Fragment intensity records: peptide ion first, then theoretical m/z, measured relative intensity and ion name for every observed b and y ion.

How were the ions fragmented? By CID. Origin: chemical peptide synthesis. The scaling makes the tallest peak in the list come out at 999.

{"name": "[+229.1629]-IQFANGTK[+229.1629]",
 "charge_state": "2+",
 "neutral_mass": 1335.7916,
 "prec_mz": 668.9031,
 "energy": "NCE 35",
 "peaks": {"343.2543": [699, "b1+"], "360.2161": [30, "y5++"], "376.2757": [380, "y1+"], "471.3128": [689, "b2+"], "477.3234": [160, "y2+"], "534.3448": [360, "y3+"], "618.3813": [500, "b3+"], "648.3878": [589, "y4+"], "689.4184": [350, "b4+"], "719.4249": [589, "y5+"], "803.4613": [370, "b5+"], "860.4828": [160, "b6+"], "866.4933": [679, "y6+"], "961.5305": [220, "b7+"], "994.5519": [999, "y7+"]}}

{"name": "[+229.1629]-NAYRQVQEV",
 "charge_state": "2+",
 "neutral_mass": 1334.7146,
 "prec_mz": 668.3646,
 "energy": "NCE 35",
 "peaks": {"344.2131": [80, "b1+"], "367.7110": [50, "b4++"], "375.1874": [10, "y3+"], "415.2502": [70, "b2+"], "431.7403": [70, "b5++"], "481.2745": [70, "b6++"], "545.3038": [310, "b7++"], "578.3136": [90, "b3+"], "602.3144": [30, "y5+"], "609.8251": [999, "b8++"], "734.4147": [60, "b4+"], "758.4155": [40, "y6+"], "862.4733": [10, "b5+"], "921.4789": [80, "y7+"], "961.5417": [70, "b6+"], "992.5160": [100, "y8+"], "1089.6002": [60, "b7+"]}}

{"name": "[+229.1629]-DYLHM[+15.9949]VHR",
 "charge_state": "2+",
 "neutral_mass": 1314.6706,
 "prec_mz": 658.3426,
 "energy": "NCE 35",
 "peaks": {"312.1779": [150, "y2+"], "345.1971": [999, "b1+"], "348.1739": [10, "y5++"], "404.7160": [20, "y6++"], "411.2463": [210, "y3+"], "453.2231": [80, "b5++"], "486.2476": [90, "y7++"], "502.7573": [70, "b6++"], "508.2605": [310, "b2+"], "558.2817": [200, "y4+"], "571.2867": [290, "b7++"], "621.3445": [470, "b3+"], "695.3406": [320, "y5+"], "758.4034": [240, "b4+"], "808.4247": [160, "y6+"], "905.4388": [140, "b5+"], "971.4880": [639, "y7+"], "1004.5073": [230, "b6+"], "1141.5662": [619, "b7+"]}}

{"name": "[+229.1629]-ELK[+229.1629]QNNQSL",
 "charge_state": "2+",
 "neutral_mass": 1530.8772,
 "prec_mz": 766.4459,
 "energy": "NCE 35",
 "peaks": {"359.2128": [170, "b1+"], "472.2969": [80, "b2+"], "479.3103": [110, "b4++"], "536.3318": [260, "b5++"], "593.3532": [360, "b6++"], "657.3825": [829, "b7++"], "700.8986": [999, "b8++"], "703.3369": [20, "y6+"], "829.5547": [150, "b3+"], "957.6133": [90, "b4+"], "1060.5948": [120, "y7+"], "1071.6562": [70, "b5+"], "1173.6790": [160, "y8+"], "1185.6992": [60, "b6+"]}}

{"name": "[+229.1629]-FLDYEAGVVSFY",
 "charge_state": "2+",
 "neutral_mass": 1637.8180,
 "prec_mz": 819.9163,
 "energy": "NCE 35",
 "peaks": {"329.1496": [190, "y2+"], "416.1816": [285, "y3+"], "515.2500": [428, "y4+"], "671.3399": [48, "y6+"], "742.3770": [143, "y7+"], "768.4130": [48, "b4+"], "897.4556": [190, "b5+"], "968.4927": [143, "b6+"], "1025.5142": [190, "b7+"], "1124.5825": [999, "b8+"], "1223.6510": [761, "b9+"], "1310.6830": [238, "b10+"]}}

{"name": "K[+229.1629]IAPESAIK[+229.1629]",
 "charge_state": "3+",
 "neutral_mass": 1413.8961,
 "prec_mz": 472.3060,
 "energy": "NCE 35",
 "peaks": {"324.2181": [20, "y4++"], "376.2757": [390, "y1+"], "384.7445": [30, "b5++"], "428.2605": [130, "b6++"], "437.2658": [200, "y6++"], "463.7791": [999, "b7++"], "489.3598": [340, "y2+"], "520.3211": [450, "b8++"], "529.3264": [10, "y8++"], "542.3864": [90, "b3+"], "560.3969": [40, "y3+"], "647.4290": [20, "y4+"]}}

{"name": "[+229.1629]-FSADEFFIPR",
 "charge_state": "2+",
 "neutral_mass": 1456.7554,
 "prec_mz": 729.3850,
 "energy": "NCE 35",
 "peaks": {"272.1717": [80, "y2+"], "377.2386": [130, "b1+"], "385.2558": [40, "y3+"], "464.2707": [70, "b2+"], "532.3242": [50, "y4+"], "535.3077": [60, "b3+"], "650.3347": [959, "b4+"], "679.3926": [460, "y5+"], "779.3773": [330, "b5+"], "808.4352": [999, "y6+"], "923.4622": [80, "y7+"], "926.4457": [220, "b6+"], "994.4993": [90, "y8+"], "1073.5142": [360, "b7+"], "1081.5312": [330, "y9+"], "1186.5981": [350, "b8+"], "1283.6510": [30, "b9+"]}}

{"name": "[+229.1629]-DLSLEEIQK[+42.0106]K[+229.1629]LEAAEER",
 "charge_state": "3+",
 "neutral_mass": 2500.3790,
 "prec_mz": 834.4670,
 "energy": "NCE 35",
 "peaks": {"304.1616": [230, "y2+"], "345.1971": [200, "b1+"], "433.2041": [40, "y3+"], "458.2812": [90, "b2+"], "504.2412": [50, "y4+"], "545.3132": [150, "b3+"], "575.2784": [330, "y5+"], "587.8351": [60, "y8++"], "658.3973": [150, "b4+"], "664.3690": [30, "b9++"], "672.8879": [120, "y9++"], "704.3210": [120, "y6+"], "736.9172": [80, "y10++"], "787.4399": [320, "b5+"], "793.4592": [430, "y11++"], "817.4050": [130, "y7+"], "842.9979": [270, "b10++"], "857.9805": [250, "y12++"], "899.5400": [240, "b11++"], "916.4825": [440, "b6+"], "922.5018": [140, "y13++"], "964.0612": [959, "b12++"], "979.0438": [140, "y14++"], "999.5798": [440, "b13++"], "1022.5598": [300, "y15++"], "1029.5665": [160, "b7+"], "1035.0984": [360, "b14++"], "1079.1018": [470, "y16++"], "1099.6196": [999, "b15++"], "1157.6251": [130, "b8+"], "1164.1410": [629, "b16++"], "1174.6630": [879, "y8+"], "1327.7307": [80, "b9+"], "1344.7684": [80, "y9+"], "1472.8270": [20, "y10+"], "1585.9111": [10, "y11+"]}}

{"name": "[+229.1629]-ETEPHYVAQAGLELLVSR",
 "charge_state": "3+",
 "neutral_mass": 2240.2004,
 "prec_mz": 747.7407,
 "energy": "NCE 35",
 "peaks": {"262.1510": [42, "y2+"], "358.7187": [21, "y6++"], "359.2128": [64, "b1+"], "361.2194": [85, "y3+"], "412.2110": [872, "b5++"], "460.2605": [53, "b2+"], "474.3035": [149, "y4+"], "493.7427": [861, "b6++"], "543.3193": [701, "y10++"], "578.7955": [574, "b8++"], "587.3875": [319, "y5+"], "589.3031": [893, "b3+"], "628.3721": [170, "y12++"], "642.8247": [914, "b9++"], "678.3433": [999, "b10++"], "686.3558": [181, "b4+"], "706.8540": [457, "b11++"], "709.9037": [128, "y13++"], "716.4301": [627, "y6+"], "763.3961": [96, "b12++"], "778.4332": [53, "y14++"], "823.4147": [287, "b5+"], "826.9596": [861, "y15++"], "827.9174": [563, "b13++"], "829.5142": [202, "y7+"], "884.4594": [701, "b14++"], "886.5356": [978, "y8+"], "891.4809": [42, "y16++"], "941.0014": [244, "b15++"], "942.0047": [170, "y17++"], "957.5728": [457, "y9+"], "986.4781": [255, "b6+"], "990.5356": [170, "b16++"], "1034.0516": [96, "b17++"], "1085.5465": [319, "b7+"], "1156.5836": [383, "b8+"], "1255.7368": [181, "y12+"], "1355.6793": [21, "b10+"], "1418.8002": [64, "y13+"]}}